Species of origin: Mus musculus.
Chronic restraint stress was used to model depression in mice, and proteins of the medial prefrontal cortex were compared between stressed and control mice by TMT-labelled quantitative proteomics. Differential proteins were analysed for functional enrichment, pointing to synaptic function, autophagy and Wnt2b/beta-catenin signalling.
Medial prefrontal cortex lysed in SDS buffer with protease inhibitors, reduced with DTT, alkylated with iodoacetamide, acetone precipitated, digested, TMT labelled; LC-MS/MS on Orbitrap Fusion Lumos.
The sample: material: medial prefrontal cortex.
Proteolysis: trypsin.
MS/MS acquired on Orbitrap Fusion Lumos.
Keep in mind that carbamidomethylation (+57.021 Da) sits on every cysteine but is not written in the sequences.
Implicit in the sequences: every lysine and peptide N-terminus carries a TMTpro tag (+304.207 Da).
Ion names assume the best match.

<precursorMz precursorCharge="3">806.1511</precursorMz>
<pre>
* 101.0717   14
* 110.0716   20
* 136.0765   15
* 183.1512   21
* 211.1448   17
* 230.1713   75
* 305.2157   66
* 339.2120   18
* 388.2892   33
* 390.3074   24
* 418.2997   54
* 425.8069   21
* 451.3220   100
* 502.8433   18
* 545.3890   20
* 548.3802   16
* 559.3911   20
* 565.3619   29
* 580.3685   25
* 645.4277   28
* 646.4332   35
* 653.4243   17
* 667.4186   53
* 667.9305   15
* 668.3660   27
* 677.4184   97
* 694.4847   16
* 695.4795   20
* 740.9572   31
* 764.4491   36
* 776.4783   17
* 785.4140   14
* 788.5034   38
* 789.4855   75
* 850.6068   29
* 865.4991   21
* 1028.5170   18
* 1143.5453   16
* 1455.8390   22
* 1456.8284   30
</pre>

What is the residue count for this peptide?
Residue count: 14.

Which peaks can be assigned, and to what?
451.3220: y1; 580.3685: y2; 677.4184: y3; 339.2120: y3^2; 764.4491: y4; 865.4991: y5; 418.2997: b1; 850.6068: b2; 425.8069: b2^2; 502.8433: b4^2; 559.3911: b5^2; 667.4186: b7^2; 740.9572: b8^2; 776.4783: b9^2; 390.3074: a1; 305.2157: cleaved tag

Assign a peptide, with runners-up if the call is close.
{"IKPGISEFATSPEK": "99%"}

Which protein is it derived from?
Ectonucleoside triphosphate diphosphohydrolase 4 (Entpd4, Q9DBT4), residues 135 to 148; number of other genes with the same peptide: 2.